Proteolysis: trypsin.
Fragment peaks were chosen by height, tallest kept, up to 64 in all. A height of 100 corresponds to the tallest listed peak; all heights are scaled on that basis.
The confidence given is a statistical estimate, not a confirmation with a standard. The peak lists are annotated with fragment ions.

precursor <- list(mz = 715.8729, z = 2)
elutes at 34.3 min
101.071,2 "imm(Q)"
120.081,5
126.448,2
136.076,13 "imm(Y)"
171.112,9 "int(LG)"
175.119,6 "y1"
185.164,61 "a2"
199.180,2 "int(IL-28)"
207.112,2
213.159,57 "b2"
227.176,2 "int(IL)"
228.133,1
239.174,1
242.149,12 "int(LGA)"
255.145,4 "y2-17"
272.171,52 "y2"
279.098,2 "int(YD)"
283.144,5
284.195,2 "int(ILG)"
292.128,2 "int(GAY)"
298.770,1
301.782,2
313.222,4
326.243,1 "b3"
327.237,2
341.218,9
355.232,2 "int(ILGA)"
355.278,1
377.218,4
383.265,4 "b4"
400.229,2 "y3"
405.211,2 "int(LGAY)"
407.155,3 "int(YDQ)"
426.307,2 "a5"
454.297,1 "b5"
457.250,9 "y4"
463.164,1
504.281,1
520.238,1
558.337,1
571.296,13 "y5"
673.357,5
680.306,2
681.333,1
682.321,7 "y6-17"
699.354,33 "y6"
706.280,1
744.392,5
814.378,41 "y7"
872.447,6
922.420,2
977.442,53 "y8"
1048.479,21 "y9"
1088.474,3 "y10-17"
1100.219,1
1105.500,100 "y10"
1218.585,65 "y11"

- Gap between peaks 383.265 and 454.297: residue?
  Gap of 71.032 observed, consistent with residue mass 71.037 for alanine (A).

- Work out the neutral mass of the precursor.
  1429.731 Da, the result of (m/z minus 1.00728) times 2.

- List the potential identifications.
  #1 VILGAYDQNGQPR (99%)